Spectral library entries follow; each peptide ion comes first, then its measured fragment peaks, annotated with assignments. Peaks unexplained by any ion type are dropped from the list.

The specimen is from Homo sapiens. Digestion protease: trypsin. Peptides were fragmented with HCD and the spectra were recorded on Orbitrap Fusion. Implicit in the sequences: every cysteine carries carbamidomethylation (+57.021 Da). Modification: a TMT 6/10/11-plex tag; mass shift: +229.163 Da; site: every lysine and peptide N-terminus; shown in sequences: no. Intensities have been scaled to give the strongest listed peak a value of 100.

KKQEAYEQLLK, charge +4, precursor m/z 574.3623
m/z:136.076 abundance:7 ion:imm Y
m/z:230.170 abundance:25 ion:tag ion
m/z:376.276 abundance:73 ion:y1
m/z:401.267 abundance:10 ion:b4^3
m/z:424.946 abundance:14 ion:b5^3
m/z:479.301 abundance:18 ion:b6^3
m/z:489.360 abundance:93 ion:y2
m/z:522.315 abundance:52 ion:b7^3
m/z:565.002 abundance:100 ion:b8^3
m/z:569.859 abundance:16 ion:precursor-H2O^4
m/z:570.107 abundance:43 ion:precursor-NH3^4
m/z:570.357 abundance:49 ion:precursor-NH3^4 iso1
m/z:601.395 abundance:9 ion:b4^2
m/z:602.444 abundance:42 ion:y3
m/z:602.696 abundance:21 ion:b9^3
m/z:636.916 abundance:16 ion:b5^2
m/z:718.448 abundance:15 ion:b6^2
m/z:730.503 abundance:16 ion:y4
m/z:782.973 abundance:46 ion:b7^2
m/z:846.999 abundance:56 ion:b8^2
m/z:859.546 abundance:7 ion:y5
m/z:903.542 abundance:12 ion:b9^2
ID confidence: 0.98